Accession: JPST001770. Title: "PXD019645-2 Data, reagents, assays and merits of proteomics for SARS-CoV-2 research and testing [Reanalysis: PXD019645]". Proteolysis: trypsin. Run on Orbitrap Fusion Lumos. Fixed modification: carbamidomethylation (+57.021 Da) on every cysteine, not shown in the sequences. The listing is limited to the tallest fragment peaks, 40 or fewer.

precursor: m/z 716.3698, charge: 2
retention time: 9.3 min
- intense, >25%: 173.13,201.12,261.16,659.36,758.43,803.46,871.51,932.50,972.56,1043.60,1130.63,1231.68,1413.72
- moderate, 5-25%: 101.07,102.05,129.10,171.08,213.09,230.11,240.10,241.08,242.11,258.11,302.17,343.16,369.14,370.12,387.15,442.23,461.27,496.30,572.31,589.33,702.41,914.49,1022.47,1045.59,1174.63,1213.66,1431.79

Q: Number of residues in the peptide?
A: The peptide has 12 residues.

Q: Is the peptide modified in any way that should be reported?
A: No, there is none to report.

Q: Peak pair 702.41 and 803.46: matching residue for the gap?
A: The separation is 101.05, consistent with threonine (T) at residue mass 101.05.

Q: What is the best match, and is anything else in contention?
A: QEELETLQSINK
Match probability: 99%

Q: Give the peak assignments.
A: 261.16 y(2), 461.27 y(4), 589.33 y(5), 702.41 y(6), 803.46 y(7), 932.50 y(8), 1045.59 y(9), 1174.63 y(10), 258.11 b(2), 387.15 b(3), 129.10 y(1)-18, 572.31 y(5)-17, 914.49 y(8)-18, 240.10 b(2)-18, 241.08 b(2)-17, 369.14 b(3)-18, 370.12 b(3)-17, 101.07 a(1), 230.11 a(2), 102.05 imm. E

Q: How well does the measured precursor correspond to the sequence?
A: -0.2 ppm, based on a calculated m/z of 716.3699.

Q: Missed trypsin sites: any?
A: Missed cleavages: none.